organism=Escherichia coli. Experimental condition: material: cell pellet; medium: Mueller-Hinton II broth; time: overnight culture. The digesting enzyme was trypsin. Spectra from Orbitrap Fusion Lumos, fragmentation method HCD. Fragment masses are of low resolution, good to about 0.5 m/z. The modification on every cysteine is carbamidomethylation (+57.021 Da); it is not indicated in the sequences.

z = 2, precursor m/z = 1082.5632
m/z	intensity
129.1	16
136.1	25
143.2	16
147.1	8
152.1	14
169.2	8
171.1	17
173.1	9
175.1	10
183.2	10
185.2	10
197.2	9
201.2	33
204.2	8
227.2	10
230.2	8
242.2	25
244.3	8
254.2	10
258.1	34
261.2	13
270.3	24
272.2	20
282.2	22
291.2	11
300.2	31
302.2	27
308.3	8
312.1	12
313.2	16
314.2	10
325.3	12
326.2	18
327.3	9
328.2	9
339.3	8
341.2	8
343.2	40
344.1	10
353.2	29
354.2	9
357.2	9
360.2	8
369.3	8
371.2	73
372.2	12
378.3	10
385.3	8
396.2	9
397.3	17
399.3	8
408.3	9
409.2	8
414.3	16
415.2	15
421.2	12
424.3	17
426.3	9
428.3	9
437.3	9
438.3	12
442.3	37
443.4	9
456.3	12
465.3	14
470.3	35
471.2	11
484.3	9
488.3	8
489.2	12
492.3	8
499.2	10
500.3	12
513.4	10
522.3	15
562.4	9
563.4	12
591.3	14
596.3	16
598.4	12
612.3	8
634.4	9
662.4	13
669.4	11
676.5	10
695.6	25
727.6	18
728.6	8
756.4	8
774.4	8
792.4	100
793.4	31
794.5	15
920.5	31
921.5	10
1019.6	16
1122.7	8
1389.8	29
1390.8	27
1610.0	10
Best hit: EAVAAIGYPCIVKPVMSSSGK - firm, 99%
PTMs: only the fixed ones | Monoisotopic mass: 2163.1068 Da | Cleavages seen: 16 of 20 | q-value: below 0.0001 | Protein match: Formate-dependent phosphoribosylglycinamide formyltransferase (purT, Q8XCJ9) | Position in protein: 143-163 | Species: Escherichia coli
Peak assignments:
147.1,y1
204.2,y2
291.2,y3
378.3,y4
465.3,y5
596.3,y6
792.4,y8
920.5,y9
1019.6,y10
1389.8,y13
695.6,y13++
1610.0,y15
201.2,b2
300.2,b3
371.2,b4
442.3,b5
612.3,b7
129.1,y1-H2O
360.2,y4-H2O
774.4,y8-H2O
183.2,b2-H2O
282.2,b3-H2O
353.2,b4-H2O
424.3,b5-H2O
173.1,a2
272.2,a3
343.2,a4
414.3,a5
136.1,Y immonium
354.2,b4-H2O isotope
372.2,b4 isotope
443.4,b5 isotope
793.4,y8 isotope
921.5,y9 isotope
1390.8,y13 isotope